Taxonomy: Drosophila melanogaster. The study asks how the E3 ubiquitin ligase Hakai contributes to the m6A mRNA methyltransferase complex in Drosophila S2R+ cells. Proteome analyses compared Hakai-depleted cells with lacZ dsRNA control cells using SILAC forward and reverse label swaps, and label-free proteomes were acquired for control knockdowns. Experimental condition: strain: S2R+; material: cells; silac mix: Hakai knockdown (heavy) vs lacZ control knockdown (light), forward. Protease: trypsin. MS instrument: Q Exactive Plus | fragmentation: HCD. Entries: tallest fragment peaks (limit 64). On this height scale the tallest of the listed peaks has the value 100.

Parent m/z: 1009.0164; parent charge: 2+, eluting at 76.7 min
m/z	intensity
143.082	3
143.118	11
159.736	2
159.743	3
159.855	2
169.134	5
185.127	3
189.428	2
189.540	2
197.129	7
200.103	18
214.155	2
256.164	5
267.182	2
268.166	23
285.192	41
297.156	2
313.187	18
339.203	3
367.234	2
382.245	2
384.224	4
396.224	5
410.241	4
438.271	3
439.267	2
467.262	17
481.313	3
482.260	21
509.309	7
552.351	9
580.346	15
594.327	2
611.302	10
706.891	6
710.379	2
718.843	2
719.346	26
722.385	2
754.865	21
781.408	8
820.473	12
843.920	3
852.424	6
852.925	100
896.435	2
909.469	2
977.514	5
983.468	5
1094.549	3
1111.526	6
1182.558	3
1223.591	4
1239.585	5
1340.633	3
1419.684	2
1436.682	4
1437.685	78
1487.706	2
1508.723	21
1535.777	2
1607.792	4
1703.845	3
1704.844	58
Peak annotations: y1 = 185.127 | y2 = 256.164 | y4 = 482.260 | y5 = 611.302 | y7 = 781.408 | y8 = 896.435 | y9 = 983.468 | y10 = 1111.526 | y11 = 1182.558 | y12 = 1239.585 | y13 = 1340.633 | y14 = 1437.685 | y14++ = 719.346 | y15 = 1508.723 | y15++ = 754.865 | y16 = 1607.792 | y17 = 1704.844 | y17++ = 852.925 | y18++ = 909.469 | b2 = 143.082 | b3 = 200.103 | b4 = 313.187 | b5 = 410.241 | b6 = 509.309 | b7 = 580.346 | b17 = 1535.777 | y14-H2O = 1419.684 | y17-H2O++ = 843.920 | a4 = 285.192 | a5 = 382.245 | a6 = 481.313 | a7 = 552.351 | int. PV-CO = 169.134 | int. PV = 197.129 | int. GIP = 268.166 | int. AGIP = 339.203 | int. GIPV = 367.234
First choice: AAGIPVAPTGAQSDAVEPEAR(+10.01) (confidence 99%)
Modified residues: a heavy SILAC label on R21 | Formula: C79[13C]6H139N21[15N]4O31 | Mass error: +1.5 ppm | Explained intensity: 83% | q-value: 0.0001 | Protein: GH07286p (Dmel\CG13850, Q9VD14) | Protein positions: 27-47 | Species: Drosophila melanogaster